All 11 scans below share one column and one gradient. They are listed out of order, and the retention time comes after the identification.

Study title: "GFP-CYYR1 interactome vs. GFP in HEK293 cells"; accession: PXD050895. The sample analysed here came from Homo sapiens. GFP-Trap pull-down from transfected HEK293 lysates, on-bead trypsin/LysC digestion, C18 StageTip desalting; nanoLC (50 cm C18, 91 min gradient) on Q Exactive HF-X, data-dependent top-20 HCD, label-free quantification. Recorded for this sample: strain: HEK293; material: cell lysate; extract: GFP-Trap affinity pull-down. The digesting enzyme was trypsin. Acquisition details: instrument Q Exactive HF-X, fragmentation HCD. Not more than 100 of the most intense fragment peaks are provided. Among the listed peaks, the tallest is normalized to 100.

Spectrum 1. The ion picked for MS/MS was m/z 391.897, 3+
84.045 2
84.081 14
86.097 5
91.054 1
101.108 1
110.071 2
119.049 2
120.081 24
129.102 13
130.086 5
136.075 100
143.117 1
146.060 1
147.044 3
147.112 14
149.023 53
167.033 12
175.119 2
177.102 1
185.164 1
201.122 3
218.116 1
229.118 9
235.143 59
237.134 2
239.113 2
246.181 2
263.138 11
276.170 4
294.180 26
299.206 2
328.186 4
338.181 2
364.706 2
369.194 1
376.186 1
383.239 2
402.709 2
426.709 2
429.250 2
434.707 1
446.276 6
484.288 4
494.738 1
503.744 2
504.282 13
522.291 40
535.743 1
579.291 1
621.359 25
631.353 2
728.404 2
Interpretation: KGLFPFTHVK
Probability: 99%
Fragment assignments: 147.112 y1 +K | 246.181 y2 +V | 383.239 y3 +H | 484.288 y4 +T | 631.353 y5 +F | 728.404 y6 +P | 364.706 y6^2 | 299.206 b3 +KGL | 446.276 b4 +F | 129.102 y1-18 | 130.086 y1-17 | 429.250 b4-17 | 101.108 a1 | 84.081 imm K-17 | 86.097 imm L/I | 110.071 imm H | 120.081 imm F
tR = 39.3 min

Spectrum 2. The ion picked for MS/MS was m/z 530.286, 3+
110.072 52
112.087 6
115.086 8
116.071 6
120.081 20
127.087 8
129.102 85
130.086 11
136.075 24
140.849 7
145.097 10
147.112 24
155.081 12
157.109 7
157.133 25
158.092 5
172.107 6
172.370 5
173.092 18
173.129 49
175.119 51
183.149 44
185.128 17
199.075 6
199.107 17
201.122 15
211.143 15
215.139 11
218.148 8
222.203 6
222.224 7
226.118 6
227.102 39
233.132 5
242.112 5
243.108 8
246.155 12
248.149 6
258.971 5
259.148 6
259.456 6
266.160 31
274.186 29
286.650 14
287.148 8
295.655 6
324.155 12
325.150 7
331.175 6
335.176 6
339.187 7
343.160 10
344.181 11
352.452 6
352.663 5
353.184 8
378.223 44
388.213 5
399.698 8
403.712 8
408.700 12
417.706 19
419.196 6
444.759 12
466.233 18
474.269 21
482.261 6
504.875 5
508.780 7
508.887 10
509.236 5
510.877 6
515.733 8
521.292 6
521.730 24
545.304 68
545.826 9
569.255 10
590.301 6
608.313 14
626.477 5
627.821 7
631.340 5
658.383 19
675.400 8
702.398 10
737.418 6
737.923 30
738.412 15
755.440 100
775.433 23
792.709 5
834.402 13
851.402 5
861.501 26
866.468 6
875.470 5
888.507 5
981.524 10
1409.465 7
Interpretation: HKPGSTPEPIAAEVR
Probability: 99%
Fragment assignments: 175.119 y1 +R | 274.186 y2 +V | 474.269 y4 +AE | 545.304 y5 +A | 658.383 y6 +I | 755.440 y7 +P | 378.223 y7^2 | 981.524 y9 +PE | 266.160 b2 +HK | 608.313 b6 | 353.184 b7^2 +P | 834.402 b8 +E | 417.706 b8^2 | 466.233 b9^2 +P | 157.109 y1-18 | 158.092 y1-17 | 737.418 y7-18 | 738.412 y7-17 | 866.468 y8-18 | 482.261 y9-18^2 | 248.149 b2-18 | 590.301 b6-18 | 295.655 b6-18^2 | 344.181 b7-18^2 | 408.700 b8-18^2 | 242.112 int(PGS) | 324.155 int(PEP) | 343.160 int(PGST) | 569.255 int(PGSTPE) | 110.072 imm H | 112.087 imm R-17
tR = 26.2 min

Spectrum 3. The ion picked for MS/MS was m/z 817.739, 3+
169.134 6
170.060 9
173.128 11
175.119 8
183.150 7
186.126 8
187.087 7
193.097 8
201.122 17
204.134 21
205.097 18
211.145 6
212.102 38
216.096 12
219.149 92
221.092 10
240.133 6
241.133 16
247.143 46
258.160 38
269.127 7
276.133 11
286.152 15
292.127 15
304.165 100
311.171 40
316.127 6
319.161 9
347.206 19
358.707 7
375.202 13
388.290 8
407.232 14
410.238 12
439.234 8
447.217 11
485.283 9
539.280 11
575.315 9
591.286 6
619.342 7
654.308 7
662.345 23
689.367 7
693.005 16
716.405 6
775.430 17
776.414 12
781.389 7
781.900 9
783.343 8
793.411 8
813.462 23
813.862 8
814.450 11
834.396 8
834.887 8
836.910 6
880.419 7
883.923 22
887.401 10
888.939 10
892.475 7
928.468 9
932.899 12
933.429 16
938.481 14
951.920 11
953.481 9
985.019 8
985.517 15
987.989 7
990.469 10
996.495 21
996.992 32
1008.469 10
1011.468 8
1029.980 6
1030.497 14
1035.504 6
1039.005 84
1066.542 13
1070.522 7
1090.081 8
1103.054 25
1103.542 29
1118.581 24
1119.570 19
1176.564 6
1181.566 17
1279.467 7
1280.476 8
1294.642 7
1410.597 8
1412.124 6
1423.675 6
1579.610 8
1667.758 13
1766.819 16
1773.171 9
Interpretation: VFGAPNVVEDEIDQYLSKQDGK
Probability: 99%
Fragment assignments: 204.134 y2 +GK | 319.161 y3 +D | 447.217 y4 +Q | 575.315 y5 +K | 662.345 y6 +S | 775.430 y7 +L | 938.481 y8 +Y | 1066.542 y9 +Q | 1181.566 y10 +D | 591.286 y10^2 | 1294.642 y11 +I | 1667.758 y14 +EDE | 834.396 y14^2 | 1766.819 y15 +V | 883.923 y15^2 | 990.469 y17^2 +NV | 1039.005 y18^2 +P | 1103.054 y20^2 +GA | 1176.564 y21^2 +F | 247.143 b2 +VF | 304.165 b3 +G | 375.202 b4 +A | 1030.497 y18-17^2 | 286.152 b3-18 | 1011.468 b10-17 | 219.149 a2 | 347.206 a4 | 173.128 int(LS-28) | 201.122 int(LS) | 205.097 int(FG) | 212.102 int(PN) | 276.133 int(FGA) | 292.127 int(QY) | 311.171 int(PNV) | 410.238 int(PNVV) | 539.280 int(PNVVE) | 654.308 int(PNVVED)
tR = 85.4 min

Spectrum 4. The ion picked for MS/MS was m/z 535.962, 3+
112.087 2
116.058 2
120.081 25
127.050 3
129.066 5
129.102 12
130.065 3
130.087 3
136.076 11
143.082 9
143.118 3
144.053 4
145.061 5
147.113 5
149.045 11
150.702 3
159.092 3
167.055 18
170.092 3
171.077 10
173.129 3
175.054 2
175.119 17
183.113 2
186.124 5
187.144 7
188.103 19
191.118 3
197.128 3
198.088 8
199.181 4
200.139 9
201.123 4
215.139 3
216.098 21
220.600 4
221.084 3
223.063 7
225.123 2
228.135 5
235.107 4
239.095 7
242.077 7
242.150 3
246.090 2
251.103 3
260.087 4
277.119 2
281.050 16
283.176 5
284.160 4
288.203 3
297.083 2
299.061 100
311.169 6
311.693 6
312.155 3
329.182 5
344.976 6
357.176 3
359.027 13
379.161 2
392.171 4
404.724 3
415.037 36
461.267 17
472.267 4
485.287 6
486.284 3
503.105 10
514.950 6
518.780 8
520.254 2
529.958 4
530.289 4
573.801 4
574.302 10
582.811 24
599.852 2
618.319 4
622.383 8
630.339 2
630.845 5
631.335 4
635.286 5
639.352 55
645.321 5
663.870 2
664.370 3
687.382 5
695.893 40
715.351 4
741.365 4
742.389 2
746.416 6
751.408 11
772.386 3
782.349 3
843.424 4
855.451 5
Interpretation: NTLLQDLADKYRR
Probability: 99%
Fragment assignments: 175.119 y1 +R | 622.383 y4 +KYR | 311.693 y4^2 | 404.724 y6^2 +AD | 461.267 y7^2 +L | 518.780 y8^2 +D | 582.811 y9^2 +Q | 639.352 y10^2 +L | 695.893 y11^2 +L | 746.416 y12^2 +T | 216.098 b2 +NT | 329.182 b3 +L | 573.801 y9-18^2 | 687.382 y11-17^2 | 198.088 b2-18 | 311.169 b3-18 | 312.155 b3-17 | 188.103 a2 | 529.958 precursor-18^3 | 530.289 precursor-17^3 | 357.176 int(LQD) | 112.087 imm R-17 | 136.076 imm Y
tR = 55.1 min

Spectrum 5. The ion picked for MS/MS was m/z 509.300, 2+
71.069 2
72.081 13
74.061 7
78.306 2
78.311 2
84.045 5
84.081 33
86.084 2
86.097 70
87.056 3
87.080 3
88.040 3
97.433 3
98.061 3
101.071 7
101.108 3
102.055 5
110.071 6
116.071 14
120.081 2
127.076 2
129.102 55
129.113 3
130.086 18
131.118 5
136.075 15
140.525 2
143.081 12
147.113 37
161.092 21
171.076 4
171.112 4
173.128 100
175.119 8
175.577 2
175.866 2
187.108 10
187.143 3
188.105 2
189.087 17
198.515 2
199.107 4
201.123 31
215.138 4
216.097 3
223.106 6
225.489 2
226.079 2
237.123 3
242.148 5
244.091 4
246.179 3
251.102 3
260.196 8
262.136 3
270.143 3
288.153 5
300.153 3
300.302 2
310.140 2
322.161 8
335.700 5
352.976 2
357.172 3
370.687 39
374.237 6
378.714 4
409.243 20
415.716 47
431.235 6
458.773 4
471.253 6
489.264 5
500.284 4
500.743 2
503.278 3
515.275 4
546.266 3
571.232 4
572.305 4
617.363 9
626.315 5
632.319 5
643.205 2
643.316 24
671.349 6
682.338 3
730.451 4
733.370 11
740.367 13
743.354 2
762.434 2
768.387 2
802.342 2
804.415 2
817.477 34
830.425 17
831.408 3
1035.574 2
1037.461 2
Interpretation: TVSLKDGAVK
Probability: 99%
Fragment assignments: 147.113 y1 +K | 246.179 y2 +V | 374.237 y4 +GA | 489.264 y5 +D | 617.363 y6 +K | 730.451 y7 +L | 817.477 y8 +S | 409.243 y8^2 | 458.773 y9^2 +V | 201.123 b2 +TV | 288.153 b3 +S | 129.102 y1-18 | 130.086 y1-17 | 471.253 y5-18 | 270.143 b3-18 | 74.061 a1 | 173.128 a2 | 171.112 int(AV) | 187.108 int(VS) | 244.091 int(DGA) | 72.081 imm V | 84.081 imm K-17 | 86.097 imm L/I | 88.040 imm D | 101.108 imm K
tR = 23.5 min

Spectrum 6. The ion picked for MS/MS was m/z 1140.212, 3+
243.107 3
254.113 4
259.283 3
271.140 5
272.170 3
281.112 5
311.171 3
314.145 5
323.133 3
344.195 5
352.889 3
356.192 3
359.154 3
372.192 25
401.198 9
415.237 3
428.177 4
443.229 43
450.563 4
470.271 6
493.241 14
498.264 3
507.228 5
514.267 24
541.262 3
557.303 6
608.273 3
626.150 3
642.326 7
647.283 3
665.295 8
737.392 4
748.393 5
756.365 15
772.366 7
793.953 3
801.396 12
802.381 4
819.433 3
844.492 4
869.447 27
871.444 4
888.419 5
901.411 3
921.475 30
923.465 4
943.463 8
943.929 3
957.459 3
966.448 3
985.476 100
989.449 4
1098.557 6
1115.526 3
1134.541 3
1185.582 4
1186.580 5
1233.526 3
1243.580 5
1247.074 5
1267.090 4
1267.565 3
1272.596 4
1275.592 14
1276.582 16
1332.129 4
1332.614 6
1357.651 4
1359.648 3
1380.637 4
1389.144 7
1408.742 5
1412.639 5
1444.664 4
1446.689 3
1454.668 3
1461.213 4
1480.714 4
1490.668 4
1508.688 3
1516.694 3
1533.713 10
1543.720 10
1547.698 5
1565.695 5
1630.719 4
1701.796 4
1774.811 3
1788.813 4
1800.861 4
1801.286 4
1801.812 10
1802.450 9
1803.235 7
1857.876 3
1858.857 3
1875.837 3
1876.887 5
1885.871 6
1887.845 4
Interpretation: [-17.0265]-QFIAAQNLGPASGHGTPASSPSSSSLPSPM[+15.9949]SPTPR
Probability: 99%
Fragment assignments: 272.170 y2 +PR | 470.271 y4 +PT | 557.303 y5 +S | 801.396 y7 +PM[+15.9949] | 401.198 y7^2 | 888.419 y8 +S | 985.476 y9 +P | 493.241 y9^2 | 1098.557 y10 +L | 1185.582 y11 +S | 1359.648 y13 +SS | 1446.689 y14 +S | 1543.720 y15 +P | 772.366 y15^2 | 1788.813 y18 +ASS | 1885.871 y19 +P | 943.463 y19^2 | 1247.074 y26^2 | 1275.592 y27^2 +G | 1332.129 y28^2 +L | 1389.144 y29^2 +N | 372.192 b3 +[-17.0265]-QFI | 443.229 b4 +A | 514.267 b5 +A | 642.326 b6 +Q | 756.365 b7 +N | 869.447 b8 +L | 356.192 y3-17 | 737.392 y7-64 | 921.475 y9-64 | 541.262 y10-17^2 | 1267.090 y27-17^2 | 1380.637 y29-17^2 | 1444.664 y30-17^2 | 1357.651 b14-18 | 1516.694 b16-17 | 1857.876 b20-18 | 1858.857 b20-17 | 1565.695 b33-17^2 | 344.195 a3 | 1134.541 precursor-17^3 | 243.107 int(QN) | 271.140 int(AAQ) | 314.145 int(AQN) | 359.154 int(SSPS) | 507.228 int(PASGHG) | 1186.580 y11+i
tR = 71.5 min

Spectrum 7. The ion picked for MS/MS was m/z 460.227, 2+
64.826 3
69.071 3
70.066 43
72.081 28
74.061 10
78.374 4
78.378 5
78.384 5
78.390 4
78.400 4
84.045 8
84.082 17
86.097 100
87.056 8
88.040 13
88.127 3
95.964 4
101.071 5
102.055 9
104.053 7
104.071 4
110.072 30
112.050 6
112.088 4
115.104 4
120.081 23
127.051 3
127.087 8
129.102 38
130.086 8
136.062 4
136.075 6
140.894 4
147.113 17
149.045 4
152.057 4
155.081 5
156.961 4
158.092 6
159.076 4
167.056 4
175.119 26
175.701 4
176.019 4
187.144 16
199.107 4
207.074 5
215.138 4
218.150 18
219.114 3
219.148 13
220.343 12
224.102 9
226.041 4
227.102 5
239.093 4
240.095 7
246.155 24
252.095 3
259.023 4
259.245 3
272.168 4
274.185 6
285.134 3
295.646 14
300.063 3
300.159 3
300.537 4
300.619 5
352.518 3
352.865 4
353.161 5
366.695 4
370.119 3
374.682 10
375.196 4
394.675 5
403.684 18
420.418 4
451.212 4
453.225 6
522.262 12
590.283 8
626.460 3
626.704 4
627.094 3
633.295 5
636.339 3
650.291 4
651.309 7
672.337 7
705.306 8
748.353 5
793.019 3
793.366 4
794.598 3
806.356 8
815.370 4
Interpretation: ITDHFMR
Probability: 95%
Fragment assignments: 175.119 y1 +R | 453.225 y3 +FM | 590.283 y4 +H | 295.646 y4^2 | 705.306 y5 +D | 353.161 y5^2 | 806.356 y6 +T | 403.684 y6^2 | 215.138 b2 +IT | 158.092 y1-17 | 394.675 y6-18^2 | 187.144 a2 | 74.061 imm T | 86.097 imm L/I | 88.040 imm D | 104.053 imm M | 110.072 imm H | 112.088 imm R-17 | 120.081 imm F
tR = 26.6 min

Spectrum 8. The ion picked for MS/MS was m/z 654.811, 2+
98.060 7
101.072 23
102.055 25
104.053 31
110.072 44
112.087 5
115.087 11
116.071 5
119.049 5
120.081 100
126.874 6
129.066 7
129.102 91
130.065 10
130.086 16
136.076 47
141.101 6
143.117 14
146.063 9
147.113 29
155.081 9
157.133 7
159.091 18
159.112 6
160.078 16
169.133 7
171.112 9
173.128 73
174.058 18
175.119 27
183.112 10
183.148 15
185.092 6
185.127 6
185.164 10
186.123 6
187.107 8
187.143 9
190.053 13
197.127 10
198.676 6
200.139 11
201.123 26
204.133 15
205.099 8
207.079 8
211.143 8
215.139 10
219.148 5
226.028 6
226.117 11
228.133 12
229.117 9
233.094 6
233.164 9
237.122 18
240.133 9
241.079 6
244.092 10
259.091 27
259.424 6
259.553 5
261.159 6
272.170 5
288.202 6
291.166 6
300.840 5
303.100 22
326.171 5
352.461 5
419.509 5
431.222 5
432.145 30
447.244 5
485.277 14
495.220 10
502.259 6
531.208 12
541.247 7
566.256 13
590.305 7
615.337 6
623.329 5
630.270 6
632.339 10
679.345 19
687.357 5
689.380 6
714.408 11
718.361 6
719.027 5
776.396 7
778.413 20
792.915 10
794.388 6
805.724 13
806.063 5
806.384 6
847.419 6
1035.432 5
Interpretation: [+42.0106]-MEEVVIAGM[+15.9949]SGK
Probability: 99%
Fragment assignments: 147.113 y1 +K | 204.133 y2 +G | 291.166 y3 +S | 495.220 y5 +GM[+15.9949] | 566.256 y6 +A | 679.345 y7 +I | 778.413 y8 +V | 174.058 b1 +[+42.0106]-M | 303.100 b2 +E | 432.145 b3 +E | 531.208 b4 +V | 630.270 b5 +V | 129.102 y1-18 | 130.086 y1-17 | 186.123 y2-18 | 187.107 y2-17 | 431.222 y5-64 | 502.259 y6-64 | 714.408 y8-64 | 146.063 a1 | 102.055 imm E | 104.053 imm M
tR = 72.7 min

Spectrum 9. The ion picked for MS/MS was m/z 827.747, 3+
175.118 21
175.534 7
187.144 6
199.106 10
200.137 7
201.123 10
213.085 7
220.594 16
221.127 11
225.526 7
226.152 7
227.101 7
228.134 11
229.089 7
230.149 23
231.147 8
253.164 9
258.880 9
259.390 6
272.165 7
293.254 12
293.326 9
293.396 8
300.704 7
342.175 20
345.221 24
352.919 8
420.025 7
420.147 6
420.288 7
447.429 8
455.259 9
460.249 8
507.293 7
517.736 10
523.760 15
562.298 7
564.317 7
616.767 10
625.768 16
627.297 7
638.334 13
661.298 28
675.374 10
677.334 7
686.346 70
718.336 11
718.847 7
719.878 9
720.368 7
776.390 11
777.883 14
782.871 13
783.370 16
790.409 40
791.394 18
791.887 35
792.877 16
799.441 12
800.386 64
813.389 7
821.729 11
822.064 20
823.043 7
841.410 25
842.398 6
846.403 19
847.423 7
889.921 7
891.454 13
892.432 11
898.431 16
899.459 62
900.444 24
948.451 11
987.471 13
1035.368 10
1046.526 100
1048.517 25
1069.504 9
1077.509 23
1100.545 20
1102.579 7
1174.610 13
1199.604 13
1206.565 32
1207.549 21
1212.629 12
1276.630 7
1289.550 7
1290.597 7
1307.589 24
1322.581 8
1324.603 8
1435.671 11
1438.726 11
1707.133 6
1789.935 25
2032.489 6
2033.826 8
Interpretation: LRYEIDTGEETKFVNPEDVAR
Probability: 99%
Fragment assignments: 175.118 y1 +R | 345.221 y3 +VA | 460.249 y4 +D | 686.346 y6 +PE | 800.386 y7 +N | 899.459 y8 +V | 1046.526 y9 +F | 523.760 y9^2 | 1174.610 y10 +K | 638.334 y11^2 +T | 846.403 y15^2 | 562.298 b4 | 675.374 b5 +I | 790.409 b6 +D | 891.454 b7 +T | 1077.509 b9 +GE | 1206.565 b10 +E | 1307.589 b11 +T | 1435.671 b12 +K | 791.887 b13^2 +F | 841.410 b14^2 +V | 898.431 b15^2 +N | 783.370 y7-17 | 253.164 b2-17 | 1290.597 b11-17 | 782.871 b13-18^2 | 889.921 b15-17^2 | 821.729 precursor-18^3 | 822.064 precursor-17^3 | 199.106 int(PE-28) | 227.101 int(PE) | 230.149 int(TK)
tR = 58.2 min

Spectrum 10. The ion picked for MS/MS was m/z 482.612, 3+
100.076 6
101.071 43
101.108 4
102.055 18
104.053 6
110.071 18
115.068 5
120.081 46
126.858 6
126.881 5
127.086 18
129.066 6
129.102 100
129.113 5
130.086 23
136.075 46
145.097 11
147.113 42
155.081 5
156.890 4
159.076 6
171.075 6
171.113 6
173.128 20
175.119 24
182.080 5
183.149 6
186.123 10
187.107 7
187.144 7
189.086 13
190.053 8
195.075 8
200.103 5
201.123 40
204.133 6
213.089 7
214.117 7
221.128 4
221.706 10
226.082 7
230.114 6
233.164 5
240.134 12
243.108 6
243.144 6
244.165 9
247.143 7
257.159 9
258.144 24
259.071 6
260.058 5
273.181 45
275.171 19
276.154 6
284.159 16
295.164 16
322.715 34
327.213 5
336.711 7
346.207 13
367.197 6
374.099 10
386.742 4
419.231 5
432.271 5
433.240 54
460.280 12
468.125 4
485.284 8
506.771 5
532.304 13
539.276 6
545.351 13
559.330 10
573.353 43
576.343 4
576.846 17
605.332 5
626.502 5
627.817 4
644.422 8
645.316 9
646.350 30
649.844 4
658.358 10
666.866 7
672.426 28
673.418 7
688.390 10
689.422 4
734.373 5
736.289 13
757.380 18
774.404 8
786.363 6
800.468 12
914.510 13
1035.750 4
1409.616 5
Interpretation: IGRFVVQNVSAQK
Probability: 99%
Fragment assignments: 147.113 y1 +K | 275.171 y2 +Q | 346.207 y3 +A | 433.240 y4 +S | 532.304 y5 +V | 646.350 y6 +N | 774.404 y7 +Q | 666.866 y12^2 | 171.113 b2 +IG | 327.213 b3 +R | 573.353 b5 +FV | 672.426 b6 +V | 336.711 b6^2 | 800.468 b7 +Q | 914.510 b8 +N | 129.102 y1-18 | 130.086 y1-17 | 257.159 y2-18 | 258.144 y2-17 | 757.380 y7-17 | 658.358 y12-17^2 | 545.351 a5 | 644.422 a6 | 101.071 imm Q | 101.108 imm K | 120.081 imm F | 129.113 imm R
tR = 36.3 min

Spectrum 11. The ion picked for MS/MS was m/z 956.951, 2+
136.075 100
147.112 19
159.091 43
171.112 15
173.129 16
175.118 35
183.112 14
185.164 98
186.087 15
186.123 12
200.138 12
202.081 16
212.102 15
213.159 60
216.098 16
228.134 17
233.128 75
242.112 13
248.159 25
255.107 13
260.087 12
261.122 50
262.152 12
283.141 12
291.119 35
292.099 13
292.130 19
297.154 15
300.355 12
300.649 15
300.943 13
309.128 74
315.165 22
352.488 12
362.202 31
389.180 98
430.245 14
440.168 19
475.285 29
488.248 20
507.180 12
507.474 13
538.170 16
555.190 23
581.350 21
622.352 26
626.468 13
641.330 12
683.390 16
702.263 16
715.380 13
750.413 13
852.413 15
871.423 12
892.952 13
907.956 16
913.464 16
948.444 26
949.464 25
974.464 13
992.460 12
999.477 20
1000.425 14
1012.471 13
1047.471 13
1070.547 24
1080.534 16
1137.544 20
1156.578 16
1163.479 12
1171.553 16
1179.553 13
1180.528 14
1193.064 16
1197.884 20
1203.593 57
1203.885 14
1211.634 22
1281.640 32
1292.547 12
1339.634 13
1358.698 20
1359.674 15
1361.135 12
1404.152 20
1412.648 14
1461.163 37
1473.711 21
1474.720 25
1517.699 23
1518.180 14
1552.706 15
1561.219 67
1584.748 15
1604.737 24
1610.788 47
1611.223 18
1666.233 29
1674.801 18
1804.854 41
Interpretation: GNHMDFGQLYQFLNTK
Probability: 99%
Fragment assignments: 147.112 y1 +K | 248.159 y2 +T | 362.202 y3 +N | 475.285 y4 +L | 622.352 y5 +F | 750.413 y6 +Q | 913.464 y7 +Y | 1211.634 y10 +GQL | 1358.698 y11 +F | 1473.711 y12 +D | 871.423 y14^2 +HM | 309.128 b3 +GNH | 440.168 b4 +M | 555.190 b5 +D | 702.263 b6 +F | 1000.425 b9 +GQL | 1163.479 b10 +Y | 291.119 b3-18 | 292.099 b3-17 | 538.170 b5-17 | 948.444 precursor-17^2 | 136.075 imm Y | 1474.720 y12+i
tR = 78.6 min